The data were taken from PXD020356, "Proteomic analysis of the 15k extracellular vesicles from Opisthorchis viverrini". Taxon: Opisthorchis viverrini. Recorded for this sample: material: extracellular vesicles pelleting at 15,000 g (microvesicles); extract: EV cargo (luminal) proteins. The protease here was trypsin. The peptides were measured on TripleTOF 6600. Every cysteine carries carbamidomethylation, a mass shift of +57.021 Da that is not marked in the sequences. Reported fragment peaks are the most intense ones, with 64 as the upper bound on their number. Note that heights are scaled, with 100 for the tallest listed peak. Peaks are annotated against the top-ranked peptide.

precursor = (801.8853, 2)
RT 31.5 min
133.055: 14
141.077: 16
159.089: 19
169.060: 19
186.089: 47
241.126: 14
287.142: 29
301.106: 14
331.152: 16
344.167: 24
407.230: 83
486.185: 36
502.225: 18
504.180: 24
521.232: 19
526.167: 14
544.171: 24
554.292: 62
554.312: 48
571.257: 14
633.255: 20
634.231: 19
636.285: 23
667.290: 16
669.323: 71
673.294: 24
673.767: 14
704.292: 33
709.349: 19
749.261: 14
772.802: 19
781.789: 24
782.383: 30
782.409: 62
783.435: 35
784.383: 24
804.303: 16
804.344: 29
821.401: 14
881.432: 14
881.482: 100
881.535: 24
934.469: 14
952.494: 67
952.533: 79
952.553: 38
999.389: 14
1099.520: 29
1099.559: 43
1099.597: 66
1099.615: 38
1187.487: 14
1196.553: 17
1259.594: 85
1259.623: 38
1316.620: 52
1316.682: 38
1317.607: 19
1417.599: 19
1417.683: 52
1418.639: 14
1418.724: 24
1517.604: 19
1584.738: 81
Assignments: 169.060 b2-NH3 | 186.089 b2 | 407.230 y3 | 486.185 b5-H2O | 504.180 b5 | 554.292 y4 | 633.255 b6-H2O | 634.231 b6-NH3 | 669.323 y5 | 704.292 b7-H2O | 709.349 y12++ | 782.409 y6 | 804.344 b8-NH3 | 881.482 y7 | 1099.597 y9 | 1196.553 b11 | 1259.623 y10 | 1316.620 y11 | 1417.683 y12
Leading candidate: ANTGCFAVIDFPYK
Confidence: very high
Next best: none
PTMs: only the fixed ones
Molecular formula: C74H107N17O21S
Monoisotopic mass: 1601.7548 Da
Matched intensity: 41%
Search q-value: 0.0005
Stretches of unproven order: A1-N2, F6-A7, P12-K14